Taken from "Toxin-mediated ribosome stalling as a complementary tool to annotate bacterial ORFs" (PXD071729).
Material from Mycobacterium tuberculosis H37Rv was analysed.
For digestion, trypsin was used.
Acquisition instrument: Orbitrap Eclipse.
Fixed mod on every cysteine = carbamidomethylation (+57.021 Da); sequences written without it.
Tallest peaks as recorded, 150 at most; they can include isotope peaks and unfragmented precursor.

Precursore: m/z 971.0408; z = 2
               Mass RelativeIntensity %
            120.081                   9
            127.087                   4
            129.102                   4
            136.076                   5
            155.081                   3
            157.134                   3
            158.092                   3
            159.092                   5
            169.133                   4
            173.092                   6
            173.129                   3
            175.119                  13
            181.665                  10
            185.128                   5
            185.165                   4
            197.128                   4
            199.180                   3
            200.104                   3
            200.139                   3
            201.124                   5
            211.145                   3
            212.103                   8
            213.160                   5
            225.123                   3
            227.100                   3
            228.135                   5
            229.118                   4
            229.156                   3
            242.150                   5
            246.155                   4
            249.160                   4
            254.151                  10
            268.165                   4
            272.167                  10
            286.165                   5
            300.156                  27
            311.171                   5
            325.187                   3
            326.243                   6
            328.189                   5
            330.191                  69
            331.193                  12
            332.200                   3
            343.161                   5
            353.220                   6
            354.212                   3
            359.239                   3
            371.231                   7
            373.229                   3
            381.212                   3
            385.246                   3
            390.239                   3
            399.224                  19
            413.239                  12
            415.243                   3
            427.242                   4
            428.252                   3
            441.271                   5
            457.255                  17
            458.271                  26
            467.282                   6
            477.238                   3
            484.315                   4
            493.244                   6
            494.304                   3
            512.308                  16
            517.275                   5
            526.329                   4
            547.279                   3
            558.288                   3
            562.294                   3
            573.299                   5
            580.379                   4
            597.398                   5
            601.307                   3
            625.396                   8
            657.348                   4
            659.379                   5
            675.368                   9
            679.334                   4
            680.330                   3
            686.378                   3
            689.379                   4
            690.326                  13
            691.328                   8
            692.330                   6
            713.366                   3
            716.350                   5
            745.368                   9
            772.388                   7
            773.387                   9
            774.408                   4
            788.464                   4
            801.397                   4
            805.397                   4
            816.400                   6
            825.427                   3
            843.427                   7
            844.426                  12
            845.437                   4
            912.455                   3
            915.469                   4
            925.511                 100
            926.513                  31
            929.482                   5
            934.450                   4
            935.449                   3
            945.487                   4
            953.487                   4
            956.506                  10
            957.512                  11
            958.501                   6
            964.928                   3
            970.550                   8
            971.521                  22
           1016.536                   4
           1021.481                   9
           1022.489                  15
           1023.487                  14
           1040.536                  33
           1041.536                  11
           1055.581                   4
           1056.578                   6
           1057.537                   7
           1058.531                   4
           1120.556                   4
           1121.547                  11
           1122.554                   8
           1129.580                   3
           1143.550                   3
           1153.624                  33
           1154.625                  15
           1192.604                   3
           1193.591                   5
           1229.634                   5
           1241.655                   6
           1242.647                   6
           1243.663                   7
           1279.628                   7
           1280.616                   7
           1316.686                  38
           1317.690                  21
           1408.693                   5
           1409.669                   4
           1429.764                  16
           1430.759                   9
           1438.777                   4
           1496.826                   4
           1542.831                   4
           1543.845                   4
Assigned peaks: 175.119 y1 +R, 458.271 y4 +SPV, 573.299 y5 +D, 686.378 y6 +L, 925.511 y9 +PAA, 1040.536 y10 +D, 1153.624 y11 +I, 1316.686 y12 +Y, 1429.764 y13 +L, 300.156 b3 +ADL, 399.224 b4 +V, 512.308 b5 +L, 625.396 b6 +L, 788.464 b7 +Y, 158.092 y1-NH3, 354.212 y3-NH3, 381.212 b4-H2O, 494.304 b5-H2O, 371.231 a4, 484.315 a5, 597.398 a6, 326.243 internal-LVL, 328.189 internal-DLV, 353.220 internal-PAAL, 390.239 internal-LLY, 441.271 internal-DLVL, 136.076 imm. Y, 926.513 y9 iso1, 1041.536 y10 iso1, 1154.625 y11 iso1, 1317.690 y12 iso1, 1430.759 y13 iso1
Leading candidate: ADLVLLYIDPAALDSPVR - 0.99
Modified residues: none
Molecular formula: C89H145N21O27
Calculated monoisotopic mass: 1940.0619 Da
Precursor mass error: +2.7 ppm
Species: Mycobacterium tuberculosis
Neutral mass: 1940.067 Da
Probable co-eluting peptide: LASLFESAVSMLPMSEAR/2 at m/z 969.99, with 185.128 b2, 246.155 y2, 385.246 b4, 690.326 y6, 934.450 y8, 1021.481 y9, 1120.556 y10